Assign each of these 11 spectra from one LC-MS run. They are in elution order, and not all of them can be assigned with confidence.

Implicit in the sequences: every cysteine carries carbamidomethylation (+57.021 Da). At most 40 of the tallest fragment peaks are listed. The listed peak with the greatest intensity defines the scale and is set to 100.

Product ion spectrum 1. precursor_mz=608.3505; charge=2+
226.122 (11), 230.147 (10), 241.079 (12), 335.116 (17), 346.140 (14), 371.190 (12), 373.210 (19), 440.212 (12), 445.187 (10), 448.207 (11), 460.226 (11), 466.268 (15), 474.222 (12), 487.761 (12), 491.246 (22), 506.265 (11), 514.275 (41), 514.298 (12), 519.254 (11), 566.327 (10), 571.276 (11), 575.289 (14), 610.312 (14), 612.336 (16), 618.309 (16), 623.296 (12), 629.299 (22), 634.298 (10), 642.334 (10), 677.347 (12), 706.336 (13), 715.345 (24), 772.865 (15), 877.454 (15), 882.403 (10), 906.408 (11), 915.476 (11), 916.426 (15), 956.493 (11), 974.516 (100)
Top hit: IKPSLSVQTDK (fairly high, 85%); other (very low, 15%)
PTMs: none | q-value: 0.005 | Measured neutral mass: 1214.686 Da
What each peak is:
974.52	y9
491.25	y4
612.34	int(PSLSVQ)
877.45	y8
474.22	y4-NH3
677.35	y6
487.76	y9(2+)

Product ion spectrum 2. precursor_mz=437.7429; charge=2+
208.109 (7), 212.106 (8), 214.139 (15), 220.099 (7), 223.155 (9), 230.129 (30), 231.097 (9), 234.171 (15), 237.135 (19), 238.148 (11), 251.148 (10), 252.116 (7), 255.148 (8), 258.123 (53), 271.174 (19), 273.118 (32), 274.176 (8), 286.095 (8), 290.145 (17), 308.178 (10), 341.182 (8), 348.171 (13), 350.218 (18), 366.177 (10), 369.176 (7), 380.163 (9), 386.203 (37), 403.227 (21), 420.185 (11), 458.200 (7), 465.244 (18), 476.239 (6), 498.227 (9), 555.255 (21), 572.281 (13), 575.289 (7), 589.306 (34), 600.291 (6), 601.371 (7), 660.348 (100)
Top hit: TIAWLDR (medium, 80%); other (very low, 20%)
Measured neutral mass: 873.471 Da
What each peak is:
660.35	y5
386.20	y3-NH3
589.31	y4
273.12	y2-NH3
403.23	y3
290.15	y2
572.28	y4-NH3

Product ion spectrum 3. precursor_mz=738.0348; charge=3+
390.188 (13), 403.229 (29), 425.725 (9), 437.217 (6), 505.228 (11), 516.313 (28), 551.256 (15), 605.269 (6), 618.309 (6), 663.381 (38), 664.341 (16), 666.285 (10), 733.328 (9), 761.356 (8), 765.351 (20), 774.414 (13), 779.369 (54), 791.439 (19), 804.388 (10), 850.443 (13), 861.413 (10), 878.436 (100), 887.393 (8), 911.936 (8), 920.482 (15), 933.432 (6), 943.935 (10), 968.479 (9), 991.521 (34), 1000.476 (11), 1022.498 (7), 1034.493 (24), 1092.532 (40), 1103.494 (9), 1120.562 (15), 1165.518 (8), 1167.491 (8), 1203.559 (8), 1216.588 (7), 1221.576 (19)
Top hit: LGEHNIDVLEGNEQFINAAK selected as M+1 (fairly high, 90%)
PTMs: none | Measured neutral mass: 2211.083 Da (M+1 peak)
What each peak is:
878.44	b8
779.37	b7
663.38	y6
991.52	b9
403.23	y4
516.31	y5
791.44	y7
664.34	b6
551.26	b5
1120.56	b10
920.48	y8
774.41	y7-NH3
390.19	b7(2+)
850.44	a8
861.41	b8-NH3
761.36	b7-H2O
1203.56	y11-NH3
437.22	b4

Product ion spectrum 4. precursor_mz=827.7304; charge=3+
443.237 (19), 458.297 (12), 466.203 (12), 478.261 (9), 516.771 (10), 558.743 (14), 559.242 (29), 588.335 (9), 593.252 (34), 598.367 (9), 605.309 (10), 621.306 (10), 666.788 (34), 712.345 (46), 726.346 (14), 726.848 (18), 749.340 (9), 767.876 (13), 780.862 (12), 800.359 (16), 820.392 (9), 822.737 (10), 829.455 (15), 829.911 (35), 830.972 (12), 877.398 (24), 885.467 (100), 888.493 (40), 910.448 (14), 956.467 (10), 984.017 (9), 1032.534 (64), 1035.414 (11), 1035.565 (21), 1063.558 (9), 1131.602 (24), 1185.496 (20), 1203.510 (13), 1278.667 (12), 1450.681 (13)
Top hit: HVSDTM[Oxidation]LMNASFVFPDNTPLTK (fairly high, 85%); HVSDTMLM[Oxidation]NASFVFPDNTPLTK (very low, 5%)
PTMs: oxidation on M6 | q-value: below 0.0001 | Measured neutral mass: 2480.169 Da
What each peak is, taking the likeliest candidate:
885.47	y8
1032.53	y9
593.25	b11-H2O(2+)
666.79	b12-H2O(2+)
1131.60	y10
1185.50	b11-H2O
443.24	y8(2+)
800.36	b7
558.74	b10(2+)
1203.51	b11
1278.67	y11
466.20	b8(2+)
458.30	y4
516.77	y9(2+)

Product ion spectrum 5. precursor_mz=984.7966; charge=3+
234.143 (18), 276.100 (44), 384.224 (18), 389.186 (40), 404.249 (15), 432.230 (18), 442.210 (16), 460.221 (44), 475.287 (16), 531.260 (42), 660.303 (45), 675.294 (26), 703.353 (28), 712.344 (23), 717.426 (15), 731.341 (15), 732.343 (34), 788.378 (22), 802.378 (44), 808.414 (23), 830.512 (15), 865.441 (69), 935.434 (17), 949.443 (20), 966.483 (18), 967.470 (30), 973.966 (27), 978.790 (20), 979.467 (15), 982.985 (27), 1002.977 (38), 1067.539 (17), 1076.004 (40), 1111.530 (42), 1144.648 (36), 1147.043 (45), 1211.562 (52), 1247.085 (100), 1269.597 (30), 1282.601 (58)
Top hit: SGMLAAEAAFGALHEGLNMNTYWDNLR (fairly high, 90%)
PTMs: none | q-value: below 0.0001 | Measured neutral mass: 2951.368 Da
What each peak is:
1247.09	y22(2+)
1282.60	y23(2+)
1211.56	y21(2+)
1147.04	y20(2+)
660.30	b7
460.22	b5
276.10	b3
802.38	b9
1111.53	y19(2+)
531.26	b6
1076.00	y18(2+)
389.19	b4
967.47	y7
703.35	y5
973.97	y16(2+)
978.79	parent-H2O(3+)
949.44	b10
432.23	a5
442.21	b5-H2O
731.34	b8

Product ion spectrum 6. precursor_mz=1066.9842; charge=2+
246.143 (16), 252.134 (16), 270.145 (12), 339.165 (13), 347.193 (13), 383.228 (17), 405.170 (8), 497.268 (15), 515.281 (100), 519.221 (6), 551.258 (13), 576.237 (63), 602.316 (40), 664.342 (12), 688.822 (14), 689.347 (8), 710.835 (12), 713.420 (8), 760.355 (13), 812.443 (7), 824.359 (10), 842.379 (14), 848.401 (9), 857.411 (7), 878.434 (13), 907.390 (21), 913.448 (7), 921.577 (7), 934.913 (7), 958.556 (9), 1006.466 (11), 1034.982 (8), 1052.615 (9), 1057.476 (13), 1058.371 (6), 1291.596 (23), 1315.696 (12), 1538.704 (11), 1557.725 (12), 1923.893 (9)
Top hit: EFFATM[Oxidation]VVDAVM[Oxidation]AIGNDDR (fairly high, 90%)
PTMs: oxidation on M6 and oxidation on M12 | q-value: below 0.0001 | Measured neutral mass: 2131.954 Da
What each peak is:
576.24	y5
1291.60	y12
907.39	y8
842.38	b7
760.36	y7
1557.73	b14
1006.47	y9
824.36	b7-H2O
1034.98	parent-CH4SO(2+)
405.17	y3
519.22	y4

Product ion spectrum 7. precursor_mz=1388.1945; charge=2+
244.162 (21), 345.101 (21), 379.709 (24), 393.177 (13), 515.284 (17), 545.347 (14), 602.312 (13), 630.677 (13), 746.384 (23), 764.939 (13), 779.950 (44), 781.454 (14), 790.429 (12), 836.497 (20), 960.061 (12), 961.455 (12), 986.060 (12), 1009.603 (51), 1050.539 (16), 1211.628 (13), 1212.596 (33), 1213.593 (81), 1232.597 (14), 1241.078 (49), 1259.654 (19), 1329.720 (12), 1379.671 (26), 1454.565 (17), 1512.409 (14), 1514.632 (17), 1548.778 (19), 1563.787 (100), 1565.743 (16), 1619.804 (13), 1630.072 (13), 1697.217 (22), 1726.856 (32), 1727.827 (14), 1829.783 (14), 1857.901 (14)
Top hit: FLLDTVQTMYPSLQEYSSIVTDPK (low, 60%); other (low, 40%)
Measured neutral mass: 2774.374 Da
What each peak is:
1563.79	y14
1212.60	b10
1726.86	y15
1379.67	parent-NH3(2+)
244.16	y2
1857.90	y16
1619.80	b14-H2O

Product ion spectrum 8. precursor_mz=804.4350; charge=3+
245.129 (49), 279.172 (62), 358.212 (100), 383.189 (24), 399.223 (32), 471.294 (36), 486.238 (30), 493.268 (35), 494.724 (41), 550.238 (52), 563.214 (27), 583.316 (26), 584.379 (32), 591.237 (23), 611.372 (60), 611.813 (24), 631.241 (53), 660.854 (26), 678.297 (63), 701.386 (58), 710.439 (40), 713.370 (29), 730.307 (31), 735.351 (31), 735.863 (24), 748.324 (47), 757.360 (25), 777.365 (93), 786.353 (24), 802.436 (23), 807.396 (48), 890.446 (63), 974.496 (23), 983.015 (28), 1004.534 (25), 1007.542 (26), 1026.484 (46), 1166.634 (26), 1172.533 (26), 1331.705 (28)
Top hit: VLVDALVENNVLELLVQNM[Oxidation]NR (fairly high, 90%)
PTMs: oxidation on M19 | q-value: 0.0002 | Measured neutral mass: 2410.283 Da
What each peak is:
777.37	y6
678.30	y5
890.45	y7
611.37	b6
550.24	y4
710.44	b7
399.22	int(LVDA)
486.24	y4-CH4SO
713.37	y6-CH4SO
1166.63	b11

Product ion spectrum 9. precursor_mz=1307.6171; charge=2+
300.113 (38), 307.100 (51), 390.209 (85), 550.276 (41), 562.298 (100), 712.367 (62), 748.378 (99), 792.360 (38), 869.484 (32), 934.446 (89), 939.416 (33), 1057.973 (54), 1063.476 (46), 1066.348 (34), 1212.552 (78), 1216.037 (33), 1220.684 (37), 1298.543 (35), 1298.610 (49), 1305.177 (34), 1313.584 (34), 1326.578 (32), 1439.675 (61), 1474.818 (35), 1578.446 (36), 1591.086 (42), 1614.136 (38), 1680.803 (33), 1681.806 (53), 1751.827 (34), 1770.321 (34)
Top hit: ALSETLDMNSLLNMFADWTASQR (fairly high, 90%)
PTMs: none | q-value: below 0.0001 | Measured neutral mass: 2613.220 Da
What each peak is:
562.30	y5
748.38	y6
934.45	y8
390.21	y3
1212.55	y10
1439.68	y12
1681.81	b15 13C
1298.61	parent-H2O(2+)
1751.83	b16
1680.80	b15
1326.58	y11

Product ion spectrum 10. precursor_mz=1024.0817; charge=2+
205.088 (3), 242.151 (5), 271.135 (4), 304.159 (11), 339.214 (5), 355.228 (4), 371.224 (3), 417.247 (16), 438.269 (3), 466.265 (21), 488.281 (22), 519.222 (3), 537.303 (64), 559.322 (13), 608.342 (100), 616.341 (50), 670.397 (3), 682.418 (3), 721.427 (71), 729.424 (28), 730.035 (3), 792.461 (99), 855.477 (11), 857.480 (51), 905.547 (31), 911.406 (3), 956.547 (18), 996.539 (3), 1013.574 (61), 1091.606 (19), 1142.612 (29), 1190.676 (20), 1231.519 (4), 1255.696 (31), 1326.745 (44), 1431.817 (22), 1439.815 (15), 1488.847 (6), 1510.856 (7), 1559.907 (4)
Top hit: none found
Measured neutral mass: 2046.149 Da

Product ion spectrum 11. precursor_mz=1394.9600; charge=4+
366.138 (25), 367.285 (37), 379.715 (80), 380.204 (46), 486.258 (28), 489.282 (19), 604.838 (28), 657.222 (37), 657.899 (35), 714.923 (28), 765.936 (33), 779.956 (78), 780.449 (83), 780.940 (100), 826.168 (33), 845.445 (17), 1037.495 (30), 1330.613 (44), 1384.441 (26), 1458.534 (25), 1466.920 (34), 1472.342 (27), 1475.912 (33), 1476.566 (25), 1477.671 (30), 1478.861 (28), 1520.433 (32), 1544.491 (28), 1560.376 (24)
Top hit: no reliable match
Measured neutral mass: 5575.811 Da

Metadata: The sample is from Arabidopsis thaliana. GS-tagged KNL2 was affinity-purified on IgG magnetic beads from PSB-D cell extracts, separated by SDS-PAGE, and the gel lanes were sliced and digested in-gel with trypsin. Peptides were run on a C18 nanoLC coupled to a maXis plus UHR-QTOF with DDA and CID. The sample: extract: IgG bead affinity purification, in-gel tryptic digest. Protein cleavage by trypsin. Note that the instrument was maXis.